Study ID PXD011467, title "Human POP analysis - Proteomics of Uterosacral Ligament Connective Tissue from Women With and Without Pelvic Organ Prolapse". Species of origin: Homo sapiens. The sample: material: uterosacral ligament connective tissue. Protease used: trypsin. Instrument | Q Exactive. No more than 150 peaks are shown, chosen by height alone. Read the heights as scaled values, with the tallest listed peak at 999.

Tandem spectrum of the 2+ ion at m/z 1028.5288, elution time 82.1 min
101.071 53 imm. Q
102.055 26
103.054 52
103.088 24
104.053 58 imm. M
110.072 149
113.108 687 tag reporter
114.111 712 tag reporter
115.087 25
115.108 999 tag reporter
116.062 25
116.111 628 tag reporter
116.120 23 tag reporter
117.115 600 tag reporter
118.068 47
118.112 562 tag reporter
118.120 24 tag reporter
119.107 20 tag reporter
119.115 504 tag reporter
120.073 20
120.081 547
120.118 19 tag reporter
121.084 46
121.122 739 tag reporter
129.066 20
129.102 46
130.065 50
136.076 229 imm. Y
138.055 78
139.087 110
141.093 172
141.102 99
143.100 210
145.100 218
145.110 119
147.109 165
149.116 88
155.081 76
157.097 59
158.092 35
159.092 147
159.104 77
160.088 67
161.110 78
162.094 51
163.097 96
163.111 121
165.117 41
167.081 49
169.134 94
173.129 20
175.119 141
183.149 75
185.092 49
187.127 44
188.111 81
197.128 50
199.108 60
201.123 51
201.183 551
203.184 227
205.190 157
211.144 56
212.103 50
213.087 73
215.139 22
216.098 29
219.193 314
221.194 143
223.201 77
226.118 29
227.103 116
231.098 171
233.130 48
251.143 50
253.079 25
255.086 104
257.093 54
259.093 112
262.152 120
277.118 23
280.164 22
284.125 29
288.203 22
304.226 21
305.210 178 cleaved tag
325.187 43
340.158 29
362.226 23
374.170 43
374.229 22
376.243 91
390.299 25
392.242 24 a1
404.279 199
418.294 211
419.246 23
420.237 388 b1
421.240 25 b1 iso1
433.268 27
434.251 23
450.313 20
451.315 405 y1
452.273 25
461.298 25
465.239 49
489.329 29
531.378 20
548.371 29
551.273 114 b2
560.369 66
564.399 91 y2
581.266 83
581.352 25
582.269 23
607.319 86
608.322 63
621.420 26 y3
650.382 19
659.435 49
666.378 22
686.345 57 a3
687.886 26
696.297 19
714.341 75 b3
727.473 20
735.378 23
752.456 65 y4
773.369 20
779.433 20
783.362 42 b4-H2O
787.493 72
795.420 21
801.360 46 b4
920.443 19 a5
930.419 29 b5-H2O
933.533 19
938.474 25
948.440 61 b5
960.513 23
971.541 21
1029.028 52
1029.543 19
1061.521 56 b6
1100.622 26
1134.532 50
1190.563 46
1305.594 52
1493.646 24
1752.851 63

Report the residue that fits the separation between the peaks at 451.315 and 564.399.
That is a gap of 113.084, so it matches leucine or isoleucine (L/I) (residue mass 113.084).

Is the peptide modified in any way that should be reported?
Yes (an iTRAQ 8-plex tag on the N-terminus and an iTRAQ 8-plex tag on K12).

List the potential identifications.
{"(+304.21)-DMYSFLQDMGLK(+304.21)": "highly likely"}

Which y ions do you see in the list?
y1, y2, y3 and y4.